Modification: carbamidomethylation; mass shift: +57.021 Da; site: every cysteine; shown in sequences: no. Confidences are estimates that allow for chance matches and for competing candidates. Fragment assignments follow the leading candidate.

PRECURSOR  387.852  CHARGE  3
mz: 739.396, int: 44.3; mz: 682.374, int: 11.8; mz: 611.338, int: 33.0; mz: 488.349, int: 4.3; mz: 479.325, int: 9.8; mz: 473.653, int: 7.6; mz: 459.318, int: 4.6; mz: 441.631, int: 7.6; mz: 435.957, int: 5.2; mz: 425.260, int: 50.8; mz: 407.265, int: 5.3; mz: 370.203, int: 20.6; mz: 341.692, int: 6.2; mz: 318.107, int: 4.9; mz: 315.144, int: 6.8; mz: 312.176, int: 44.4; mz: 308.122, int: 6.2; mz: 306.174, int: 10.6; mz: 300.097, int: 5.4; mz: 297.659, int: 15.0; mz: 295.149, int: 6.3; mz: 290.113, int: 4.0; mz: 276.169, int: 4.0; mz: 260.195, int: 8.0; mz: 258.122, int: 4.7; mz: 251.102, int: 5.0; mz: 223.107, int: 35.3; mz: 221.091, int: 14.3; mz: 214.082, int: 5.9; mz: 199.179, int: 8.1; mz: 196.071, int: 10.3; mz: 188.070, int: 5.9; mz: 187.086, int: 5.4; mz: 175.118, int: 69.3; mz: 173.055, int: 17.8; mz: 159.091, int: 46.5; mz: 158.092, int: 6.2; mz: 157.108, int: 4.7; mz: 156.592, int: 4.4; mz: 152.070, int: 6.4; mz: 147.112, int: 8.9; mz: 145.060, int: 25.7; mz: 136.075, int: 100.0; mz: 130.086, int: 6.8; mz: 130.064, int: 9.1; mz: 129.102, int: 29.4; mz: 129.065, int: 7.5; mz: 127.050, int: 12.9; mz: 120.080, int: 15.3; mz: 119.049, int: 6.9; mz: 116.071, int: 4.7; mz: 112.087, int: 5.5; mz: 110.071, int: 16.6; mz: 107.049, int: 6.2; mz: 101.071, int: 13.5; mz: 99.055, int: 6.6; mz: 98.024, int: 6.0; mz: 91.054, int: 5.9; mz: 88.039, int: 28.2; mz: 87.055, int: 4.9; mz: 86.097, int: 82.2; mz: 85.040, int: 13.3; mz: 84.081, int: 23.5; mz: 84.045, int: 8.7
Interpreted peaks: imm. Y (136.075); imm. L/I (86.097); y1+ (175.118); y3+ (425.260); imm. W (159.091); y2+ (312.176); y6+ (739.396); internal SY-CO (223.107); y4+ (611.338); a1+ (88.039); a2+ (145.060); y6++ (370.203); b2+ (173.055); imm. H (110.071); y4-NH3++ (297.659); internal YG (221.091); internal GA-CO (101.071); y5+ (682.374); y4++ (306.174); internal GA (129.065); internal GAW (315.144); y2-NH3+ (295.149); y1-NH3+ (158.092); internal GSY (308.122); y5++ (341.692); imm. R-NH3 (112.087); internal SY (251.102); y1-H2O+ (157.108); internal AW (258.122); y2++ (156.592); internal GSY-H2O (290.113)
Leading candidate: DGSYGAWLHR
Chance of being right: 0.99
Formula: C52H72N16O15
Calculated mass: 1160.5363 Da
Bonds covered: 7 of 9

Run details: The sample was digested using trypsin.